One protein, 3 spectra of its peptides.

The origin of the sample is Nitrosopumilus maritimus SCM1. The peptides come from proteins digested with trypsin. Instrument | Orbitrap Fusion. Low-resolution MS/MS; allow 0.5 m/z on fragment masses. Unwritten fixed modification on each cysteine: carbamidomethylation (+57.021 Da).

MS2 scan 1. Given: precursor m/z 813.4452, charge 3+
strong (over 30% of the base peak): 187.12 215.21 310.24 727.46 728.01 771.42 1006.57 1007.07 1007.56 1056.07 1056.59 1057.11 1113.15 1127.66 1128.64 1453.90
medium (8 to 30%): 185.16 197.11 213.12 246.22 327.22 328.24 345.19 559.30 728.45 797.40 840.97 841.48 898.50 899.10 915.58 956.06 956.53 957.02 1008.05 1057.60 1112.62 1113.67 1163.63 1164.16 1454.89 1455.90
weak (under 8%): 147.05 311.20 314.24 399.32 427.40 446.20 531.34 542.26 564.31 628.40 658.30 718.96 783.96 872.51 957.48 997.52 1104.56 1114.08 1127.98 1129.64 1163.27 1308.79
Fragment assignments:
1006.57 → y19²⁺
310.24 → b3-H2O
1056.07 → y20²⁺
1453.90 → y14
727.46 → y14²⁺
215.21 → b2
1127.66 → y11
187.12 → a2
1454.89 → y14 13C
1112.62 → y21²⁺
327.22 → y3-H2O
197.11 → b2-H2O
956.06 → y18²⁺
898.50 → y17²⁺ or y9-NH3
840.97 → y16²⁺
246.22 → y2
915.58 → y9
345.19 → y3
783.96 → y15²⁺
427.40 → b4
628.40 → y12²⁺
1163.27 → y22²⁺
399.32 → a4
872.51 → b8
564.31 → y11²⁺
997.52 → y19-H2O²⁺
147.05 → y1
Sequence: ITIVTDDNIPTKPDNNTAGLVVK
Confidence in the match: confident

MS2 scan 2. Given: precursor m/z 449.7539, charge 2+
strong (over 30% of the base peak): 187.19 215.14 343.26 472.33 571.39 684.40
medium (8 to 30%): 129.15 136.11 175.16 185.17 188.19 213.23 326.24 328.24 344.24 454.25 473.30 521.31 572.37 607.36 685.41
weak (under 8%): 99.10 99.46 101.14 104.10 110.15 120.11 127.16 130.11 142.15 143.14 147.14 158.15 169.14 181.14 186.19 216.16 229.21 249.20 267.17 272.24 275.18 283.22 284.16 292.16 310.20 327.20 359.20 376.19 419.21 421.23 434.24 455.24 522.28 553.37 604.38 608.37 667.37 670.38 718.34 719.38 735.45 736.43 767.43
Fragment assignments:
187.19 → a2
571.39 → y5
684.40 → y6
343.26 → y3
215.14 → b2
472.33 → y4
685.41 → y6 13C
572.37 → y5 13C
175.16 → y1
326.24 → y3-NH3
473.30 → y4 13C
328.24 → b3
454.25 → y4-H2O
229.21 → y2-NH3
310.20 → b3-H2O
158.15 → y1-NH3
553.37 → y5-H2O
Sequence: DVIVEPAR
Confidence in the match: confident

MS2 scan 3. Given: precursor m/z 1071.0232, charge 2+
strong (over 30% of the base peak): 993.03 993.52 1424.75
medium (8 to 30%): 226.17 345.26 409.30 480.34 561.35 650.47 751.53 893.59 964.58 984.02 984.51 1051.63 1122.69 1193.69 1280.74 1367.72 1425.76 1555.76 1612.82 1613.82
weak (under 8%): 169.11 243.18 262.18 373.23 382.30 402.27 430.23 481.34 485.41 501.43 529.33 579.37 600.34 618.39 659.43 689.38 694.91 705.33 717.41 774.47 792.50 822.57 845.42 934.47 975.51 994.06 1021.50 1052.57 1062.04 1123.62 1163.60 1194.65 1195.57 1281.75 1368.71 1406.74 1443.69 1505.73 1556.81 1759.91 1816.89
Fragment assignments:
993.03 → y22²⁺
1424.75 → y16
1612.82 → y18
1051.63 → y11
480.34 → y4
1122.69 → y12
1280.74 → y14
1425.76 → y16 13C
1613.82 → y18 13C
964.58 → y10
1193.69 → y13
1367.72 → y15
1555.76 → y17
984.02 → y22-H2O²⁺
893.59 → y9
226.17 → a3
751.53 → y7
650.47 → y6
561.35 → y5-H2O
409.30 → y3
1194.65 → y13 13C
822.57 → y8
1052.57 → y11 13C
262.18 → y2
1123.62 → y12 13C
1281.75 → y14 13C
501.43 → a6
1816.89 → y20
1556.81 → y17 13C
579.37 → y5
1368.71 → y15 13C
529.33 → b6
689.38 → a8
717.41 → b8
1759.91 → y19
1406.74 → y16-H2O
481.34 → y4 13C
1062.04 → parent-H2O²⁺
774.47 → b9
382.30 → b5
Sequence: GVPAGFGMGSSAASAAATAVAFDK
Confidence in the match: confident

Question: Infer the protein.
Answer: Homoserine kinase (thrB, A9A532).

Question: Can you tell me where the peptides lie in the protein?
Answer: ITIVTDDNIPTKPDNNTAGLVVK (43-65), GVPAGFGMGSSAASAAATAVAFDK (84-107), DVIVEPAR (225-232).

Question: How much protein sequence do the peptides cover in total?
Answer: A total of 55 of 307 residues (18%).